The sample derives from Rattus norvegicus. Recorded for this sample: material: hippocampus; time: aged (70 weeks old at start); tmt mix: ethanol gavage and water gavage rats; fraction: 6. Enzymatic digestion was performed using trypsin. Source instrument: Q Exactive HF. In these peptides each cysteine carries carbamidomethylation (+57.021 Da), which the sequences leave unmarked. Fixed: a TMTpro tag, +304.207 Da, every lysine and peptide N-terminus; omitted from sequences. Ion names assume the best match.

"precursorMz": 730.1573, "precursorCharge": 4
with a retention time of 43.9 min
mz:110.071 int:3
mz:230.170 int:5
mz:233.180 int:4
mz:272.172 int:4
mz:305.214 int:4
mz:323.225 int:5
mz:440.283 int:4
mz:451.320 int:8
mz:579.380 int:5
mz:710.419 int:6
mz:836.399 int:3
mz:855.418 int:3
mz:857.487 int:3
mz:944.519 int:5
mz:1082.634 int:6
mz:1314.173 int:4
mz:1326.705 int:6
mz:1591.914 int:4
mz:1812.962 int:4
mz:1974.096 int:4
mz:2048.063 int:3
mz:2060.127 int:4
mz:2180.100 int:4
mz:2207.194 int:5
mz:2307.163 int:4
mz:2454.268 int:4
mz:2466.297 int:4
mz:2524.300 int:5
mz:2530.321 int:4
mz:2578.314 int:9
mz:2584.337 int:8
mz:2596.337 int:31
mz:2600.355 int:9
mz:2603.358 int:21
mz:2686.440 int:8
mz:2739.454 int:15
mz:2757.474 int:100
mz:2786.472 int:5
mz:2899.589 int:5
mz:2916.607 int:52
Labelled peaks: 451.320 (y1 +K) | 579.380 (y2 +Q) | 710.419 (y3 +M) | 857.487 (y4 +F) | 944.519 (y5 +S) | 1591.914 (y8 +KSQ) | 1082.634 (b4) | 1326.705 (b6 +ED) | 1974.096 (b9 +KSQ) | 305.214 (cleaved tag)
ID: KTEDEDKSQSFMQK (0.90)
Mods: only the fixed ones; Elemental formula: C102[13C]28H213N23[15N]8O40S; Error: -0.3 ppm; Taxon: Rattus norvegicus; Precursor neutral mass: 2916.600 Da